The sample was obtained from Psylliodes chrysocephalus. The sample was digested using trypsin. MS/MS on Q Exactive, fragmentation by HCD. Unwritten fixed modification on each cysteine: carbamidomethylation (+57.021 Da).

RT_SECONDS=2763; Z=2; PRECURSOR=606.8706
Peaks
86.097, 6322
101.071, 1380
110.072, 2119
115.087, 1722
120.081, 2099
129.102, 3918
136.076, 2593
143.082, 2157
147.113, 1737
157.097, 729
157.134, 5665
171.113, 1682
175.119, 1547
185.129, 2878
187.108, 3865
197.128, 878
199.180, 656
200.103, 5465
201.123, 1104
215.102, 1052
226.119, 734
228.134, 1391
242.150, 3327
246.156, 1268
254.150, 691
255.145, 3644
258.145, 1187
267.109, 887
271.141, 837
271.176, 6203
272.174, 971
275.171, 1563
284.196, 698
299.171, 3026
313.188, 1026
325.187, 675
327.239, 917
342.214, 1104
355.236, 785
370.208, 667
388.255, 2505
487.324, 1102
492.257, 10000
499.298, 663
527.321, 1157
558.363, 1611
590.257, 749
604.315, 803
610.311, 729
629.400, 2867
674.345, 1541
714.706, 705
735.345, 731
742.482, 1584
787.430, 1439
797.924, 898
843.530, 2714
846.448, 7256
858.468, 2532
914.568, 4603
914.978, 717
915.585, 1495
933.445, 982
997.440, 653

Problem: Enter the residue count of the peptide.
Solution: Residues: 13.

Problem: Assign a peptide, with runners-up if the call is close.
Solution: AAGVATLAAVIQK
Conf.: 0.99
Other possibilities: n/a

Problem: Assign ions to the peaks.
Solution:
| m/z | ion |
|---|---|
| 147.11 | y(1) |
| 275.17 | y(2) |
| 388.26 | y(3) |
| 487.32 | y(4) |
| 558.36 | y(5) |
| 629.40 | y(6) |
| 742.48 | y(7) |
| 843.53 | y(8) |
| 914.57 | y(9) |
| 143.08 | b(2) |
| 200.10 | b(3) |
| 299.17 | b(4) |
| 370.21 | b(5) |
| 129.10 | y(1)-H2O |
| 258.15 | y(2)-NH3 |
| 527.32 | y(11)-NH3++ |
| 115.09 | a(2) |
| 271.18 | a(4) |
| 342.21 | a(5) |
| 228.13 | int. AGV |
| 242.15 | int. AAV |
| 284.20 | int. AVI |
| 355.24 | int. LAAV |
| 86.10 | imm(L/I) |
| 101.07 | imm(Q) |

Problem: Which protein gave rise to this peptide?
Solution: Mitochondrial cytochrome c oxidase subunit VIc/VIIs domain-containing protein (PSYICH_LOCUS12543, A0A9P0D9A0), residues 29 to 41.

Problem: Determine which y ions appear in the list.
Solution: y1, y2, y3, y4, y5, y6, y7, y8 and y9.